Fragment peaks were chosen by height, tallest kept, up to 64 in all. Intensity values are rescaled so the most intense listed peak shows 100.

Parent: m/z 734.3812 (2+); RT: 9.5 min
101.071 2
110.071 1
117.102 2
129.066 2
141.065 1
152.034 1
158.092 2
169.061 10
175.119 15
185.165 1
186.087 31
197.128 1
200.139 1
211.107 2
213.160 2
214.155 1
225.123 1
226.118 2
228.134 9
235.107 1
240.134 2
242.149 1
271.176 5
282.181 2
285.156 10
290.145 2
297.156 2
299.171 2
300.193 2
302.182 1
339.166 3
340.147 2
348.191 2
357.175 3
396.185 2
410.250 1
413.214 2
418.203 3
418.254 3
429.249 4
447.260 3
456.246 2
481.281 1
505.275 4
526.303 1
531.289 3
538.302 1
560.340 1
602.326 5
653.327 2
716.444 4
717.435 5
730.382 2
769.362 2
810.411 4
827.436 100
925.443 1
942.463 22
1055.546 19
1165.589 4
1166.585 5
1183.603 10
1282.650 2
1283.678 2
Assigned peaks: [(175.119, "y1"), (290.145, "y2"), (418.203, "y3"), (531.289, "y4"), (602.326, "y5"), (730.382, "y6"), (827.436, "y7"), (942.463, "y8"), (1055.546, "y9"), (1183.603, "y10"), (186.087, "b2"), (285.156, "b3"), (413.214, "b4"), (526.303, "b5"), (810.411, "y7-NH3"), (925.443, "y8-NH3"), (1165.589, "y10-H2O"), (1166.585, "y10-NH3"), (169.061, "b2-NH3"), (396.185, "b4-NH3"), (158.092, "a2"), (200.139, "internal QV-CO"), (214.155, "internal QL-CO"), (226.118, "internal PQ"), (228.134, "internal QV"), (242.149, "internal QL"), (297.156, "internal PQA"), (357.175, "internal QLD"), (456.246, "internal VQLD"), (538.302, "internal PQALQ"), (653.327, "internal PQALQD"), (101.071, "imm(Q)")]
Putative peptide: GQVQLDPQALQDR 0.99
PTMs: none | Formula: C61H102N20O22 | Theoretical neutral mass: 1466.7478 Da | Error: +0.1 ppm | Bonds covered: 11 of 12 | Measured neutral mass: 1466.748 Da | Order not fixed by the main ion series: G1-Q2

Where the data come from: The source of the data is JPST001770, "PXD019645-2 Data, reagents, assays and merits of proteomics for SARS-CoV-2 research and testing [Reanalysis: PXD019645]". Digested with trypsin. Instrument used: Orbitrap Fusion Lumos.